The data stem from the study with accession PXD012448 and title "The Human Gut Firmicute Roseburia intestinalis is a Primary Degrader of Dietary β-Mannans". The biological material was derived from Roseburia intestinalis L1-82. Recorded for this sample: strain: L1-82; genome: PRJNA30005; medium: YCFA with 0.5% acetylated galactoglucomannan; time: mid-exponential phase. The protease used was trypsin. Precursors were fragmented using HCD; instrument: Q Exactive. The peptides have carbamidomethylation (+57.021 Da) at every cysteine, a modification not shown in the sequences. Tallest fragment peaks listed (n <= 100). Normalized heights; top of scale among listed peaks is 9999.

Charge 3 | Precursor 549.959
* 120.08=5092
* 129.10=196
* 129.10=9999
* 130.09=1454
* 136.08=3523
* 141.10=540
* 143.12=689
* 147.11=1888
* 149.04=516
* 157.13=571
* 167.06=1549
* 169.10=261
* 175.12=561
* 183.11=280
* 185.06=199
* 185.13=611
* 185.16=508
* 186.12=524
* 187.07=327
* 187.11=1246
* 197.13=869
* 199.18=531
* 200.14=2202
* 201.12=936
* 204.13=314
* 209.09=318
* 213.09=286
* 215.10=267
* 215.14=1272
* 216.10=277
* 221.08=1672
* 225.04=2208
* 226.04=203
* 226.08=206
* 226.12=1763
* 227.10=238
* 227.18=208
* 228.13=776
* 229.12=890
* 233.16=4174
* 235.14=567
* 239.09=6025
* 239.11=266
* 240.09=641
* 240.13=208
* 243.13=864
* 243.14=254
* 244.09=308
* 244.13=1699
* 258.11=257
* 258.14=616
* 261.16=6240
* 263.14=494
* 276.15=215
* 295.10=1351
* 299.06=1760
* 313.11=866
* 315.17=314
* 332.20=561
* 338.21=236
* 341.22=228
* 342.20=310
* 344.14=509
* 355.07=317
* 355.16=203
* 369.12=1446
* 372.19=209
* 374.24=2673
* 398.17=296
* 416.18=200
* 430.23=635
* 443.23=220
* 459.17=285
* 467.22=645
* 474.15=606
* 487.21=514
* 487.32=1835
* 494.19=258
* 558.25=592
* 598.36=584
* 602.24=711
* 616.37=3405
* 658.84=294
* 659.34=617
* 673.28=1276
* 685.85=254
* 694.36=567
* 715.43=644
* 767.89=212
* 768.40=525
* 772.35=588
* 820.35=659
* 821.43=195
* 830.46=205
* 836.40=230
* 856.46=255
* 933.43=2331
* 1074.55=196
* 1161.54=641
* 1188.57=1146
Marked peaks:
y1	147.11
y3	374.24
y4	487.32
y5	616.37
y6	715.43
y7	830.46
y11	1188.57
y12(2+)	658.84
y14(2+)	767.89
b3	332.20
b9	933.43
b9(2+)	467.22
b11	1161.54
b13(2+)	694.36
y1-H2O	129.10
y1-NH3	130.09
y2-H2O	243.14
y2-NH3	244.13
y5-H2O	598.36
a2	233.16
int. N[+0.9840]GA	244.09
int. AKN[+0.9840]	315.17
int. IIN	341.22
int. VEI	342.20
int. DVE	344.14
int. AKN[+0.9840]G	372.19
int. DDVE	459.17
immonium F	120.08
Assignment: IFAKN[+0.9840]GADDVEIINK
Reliability: good, 95%
Molecular formula: C73H118N18O25; Bond coverage: 10 of 14; Residues whose order the peaks leave open: F2-A3, N5-D8